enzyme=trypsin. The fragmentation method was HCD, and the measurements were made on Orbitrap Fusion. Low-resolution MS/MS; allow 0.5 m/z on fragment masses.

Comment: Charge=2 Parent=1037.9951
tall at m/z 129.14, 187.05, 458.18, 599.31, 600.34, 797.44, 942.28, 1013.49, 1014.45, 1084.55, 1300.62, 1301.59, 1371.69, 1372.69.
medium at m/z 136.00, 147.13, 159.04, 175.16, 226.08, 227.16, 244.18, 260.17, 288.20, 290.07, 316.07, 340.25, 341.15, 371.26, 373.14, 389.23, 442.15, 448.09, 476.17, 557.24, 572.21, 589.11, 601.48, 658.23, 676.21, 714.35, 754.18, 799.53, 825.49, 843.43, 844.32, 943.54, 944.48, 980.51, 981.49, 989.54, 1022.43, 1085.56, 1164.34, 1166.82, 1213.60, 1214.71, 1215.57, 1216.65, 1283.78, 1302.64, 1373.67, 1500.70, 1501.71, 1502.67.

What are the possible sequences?
SVEGCVEASEAAVEDPELLK
How sure: 0.98

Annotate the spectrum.
147.13: y1 | 260.17: y2 | 599.31: y5 | 714.35: y6 | 843.43: y7 | 1013.49: y9 | 1084.55: y10 | 1213.60: y11 | 1300.62: y12 | 1371.69: y13 | 1500.70: y14 | 187.05: b2 | 316.07: b3 | 476.17: b5 | 129.14: y1-H2O | 825.49: y7-H2O | 458.18: b5-H2O | 557.24: b6-H2O | 159.04: a2 | 288.20: a3 | 448.09: a5 | 676.21: a7 | 373.14: b4 or y3 | 600.34: y5 iso1 | 1085.56: y10 iso1 | 1214.71: y11 iso1 | 1301.59: y12 iso1 | 1372.69: y13 iso1 | 1501.71: y14 iso1